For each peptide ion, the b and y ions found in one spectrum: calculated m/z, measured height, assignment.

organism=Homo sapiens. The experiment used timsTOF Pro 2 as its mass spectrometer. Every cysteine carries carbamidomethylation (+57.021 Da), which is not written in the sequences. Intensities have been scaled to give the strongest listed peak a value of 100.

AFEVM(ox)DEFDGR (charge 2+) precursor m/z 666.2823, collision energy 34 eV
m/z:219.113 rel_int:44 ann:b2,
m/z:232.140 rel_int:49 ann:y2,
m/z:347.167 rel_int:31 ann:y3,
m/z:348.155 rel_int:44 ann:b3,
m/z:447.224 rel_int:32 ann:b4,
m/z:494.236 rel_int:43 ann:y4,
m/z:594.259 rel_int:30 ann:b5,
m/z:623.278 rel_int:28 ann:y5,
m/z:738.305 rel_int:33 ann:y6,
m/z:838.329 rel_int:26 ann:b7,
m/z:885.341 rel_int:100 ann:y7,
m/z:984.409 rel_int:20 ann:y8,
m/z:985.397 rel_int:19 ann:b8,
m/z:1100.424 rel_int:14 ann:b9,
m/z:1113.452 rel_int:21 ann:y9

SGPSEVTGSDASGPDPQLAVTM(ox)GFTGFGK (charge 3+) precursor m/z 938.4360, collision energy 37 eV
m/z:351.203 rel_int:44 ann:y3,
m/z:481.226 rel_int:77 ann:y9++,
m/z:509.272 rel_int:45 ann:y5,
m/z:557.257 rel_int:63 ann:b6,
m/z:656.340 rel_int:100 ann:y6,
m/z:658.304 rel_int:37 ann:b7,
m/z:713.362 rel_int:36 ann:y7,
m/z:735.377 rel_int:77 ann:y14++,
m/z:841.416 rel_int:83 ann:y16++,
m/z:860.397 rel_int:31 ann:y8,
m/z:869.927 rel_int:57 ann:y17++,
m/z:913.443 rel_int:53 ann:y18++,
m/z:917.385 rel_int:44 ann:b10,
m/z:961.445 rel_int:26 ann:y9,
m/z:988.422 rel_int:32 ann:b11,
m/z:1060.513 rel_int:41 ann:y10,
m/z:1075.454 rel_int:32 ann:b12,
m/z:1078.502 rel_int:72 ann:y22++,
m/z:1131.550 rel_int:4 ann:y11,
m/z:1132.475 rel_int:34 ann:b13,
m/z:1344.555 rel_int:53 ann:b15

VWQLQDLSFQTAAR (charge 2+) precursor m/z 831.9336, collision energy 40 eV
m/z:246.156 rel_int:29 ann:y2,
m/z:286.155 rel_int:33 ann:b2,
m/z:317.193 rel_int:64 ann:y3,
m/z:414.214 rel_int:70 ann:b3,
m/z:418.241 rel_int:49 ann:y4,
m/z:527.298 rel_int:70 ann:b4,
m/z:546.299 rel_int:67 ann:y5,
m/z:655.356 rel_int:100 ann:b5,
m/z:693.368 rel_int:55 ann:y6,
m/z:770.383 rel_int:18 ann:b6,
m/z:780.400 rel_int:47 ann:y7,
m/z:883.467 rel_int:41 ann:b7,
m/z:893.484 rel_int:35 ann:y8,
m/z:970.499 rel_int:41 ann:b8,
m/z:1008.511 rel_int:60 ann:y9,
m/z:1136.569 rel_int:27 ann:y10,
m/z:1245.626 rel_int:20 ann:b10,
m/z:1249.654 rel_int:10 ann:y11,
m/z:1377.712 rel_int:22 ann:y12

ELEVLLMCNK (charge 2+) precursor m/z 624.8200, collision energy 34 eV
m/z:243.134 rel_int:16 ann:b2,
m/z:261.156 rel_int:22 ann:y2,
m/z:372.177 rel_int:44 ann:b3,
m/z:421.186 rel_int:51 ann:y3,
m/z:471.245 rel_int:13 ann:b4,
m/z:552.227 rel_int:100 ann:y4,
m/z:584.329 rel_int:18 ann:b5,
m/z:665.311 rel_int:99 ann:y5,
m/z:697.413 rel_int:14 ann:b6,
m/z:778.395 rel_int:75 ann:y6,
m/z:877.463 rel_int:48 ann:y7,
m/z:988.484 rel_int:15 ann:b8,
m/z:1006.506 rel_int:23 ann:y8

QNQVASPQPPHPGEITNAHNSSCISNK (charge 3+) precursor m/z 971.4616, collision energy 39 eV
m/z:470.236 rel_int:100 ann:b4,
m/z:628.305 rel_int:95 ann:b6,
m/z:725.358 rel_int:49 ann:b7,
m/z:795.367 rel_int:37 ann:y7,
m/z:853.416 rel_int:48 ann:b8,
m/z:909.409 rel_int:47 ann:y8,
m/z:1143.040 rel_int:59 ann:y21++,
m/z:1186.556 rel_int:57 ann:y22++,
m/z:1222.075 rel_int:24 ann:y23++